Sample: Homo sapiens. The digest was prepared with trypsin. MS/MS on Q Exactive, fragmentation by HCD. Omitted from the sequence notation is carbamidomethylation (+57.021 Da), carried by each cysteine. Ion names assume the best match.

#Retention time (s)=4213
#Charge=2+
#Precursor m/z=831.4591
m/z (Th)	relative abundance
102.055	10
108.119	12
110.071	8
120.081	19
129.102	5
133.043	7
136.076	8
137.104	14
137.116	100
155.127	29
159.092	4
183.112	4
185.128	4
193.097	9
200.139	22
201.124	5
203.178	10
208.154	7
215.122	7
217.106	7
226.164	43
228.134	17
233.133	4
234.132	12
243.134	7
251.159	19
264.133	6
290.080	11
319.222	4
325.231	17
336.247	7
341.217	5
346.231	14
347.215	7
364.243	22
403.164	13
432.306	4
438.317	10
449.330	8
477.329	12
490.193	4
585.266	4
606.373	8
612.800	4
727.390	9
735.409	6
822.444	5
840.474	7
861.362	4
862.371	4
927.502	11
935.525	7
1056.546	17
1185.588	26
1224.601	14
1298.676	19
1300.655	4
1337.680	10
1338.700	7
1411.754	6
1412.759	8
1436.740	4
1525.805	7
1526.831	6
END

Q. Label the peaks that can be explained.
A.
ion	m/z
y1 +K[Label:13C(6)15N(2)]	155.13
y2 +A	226.16
y3 +V	325.23
y4 +L	438.32
y6 +CE	727.39
y7 +L	840.47
y8 +S	927.50
y9 +E	1056.55
y10 +E	1185.59
y11 +L	1298.68
y12 +I	1411.75
y13 +N	1525.81
b2 +K[Label:13C(6)15N(2)]N	251.16
b3 +I	364.24
b4 +L	477.33
b5 +E	606.37
b6 +E	735.41
b7 +S	822.44
b8 +L	935.53
b10 +CE	1224.60
b10^2	612.80
b11 +L	1337.68
b12 +V	1436.74
y1-H2O	137.12
y2-H2O	208.15
b2-NH3	234.13
b3-H2O	346.23
b3-NH3	347.22
a3	336.25
a4	449.33
int SL-H2O	183.11
int NI-CO	200.14
int SL	201.12
int NI	228.13
int LE	243.13
int CE	290.08
int NIL	341.22
int LCE	403.16
int ESLC	490.19
imm E	102.06
imm C(cam)	133.04
y12+i	1412.76

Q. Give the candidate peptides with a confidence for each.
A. K[Label:13C(6)15N(2)]NILEESLCELVAK[Label:13C(6)15N(2)] (0.99)

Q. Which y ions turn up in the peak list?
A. y1, y2, y3, y4, y6, y7, y8, y9, y10, y11, y12 and y13.

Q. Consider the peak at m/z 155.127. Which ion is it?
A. The m/z 155.127 peak is y1, meaning the last residue (K), charge 1+.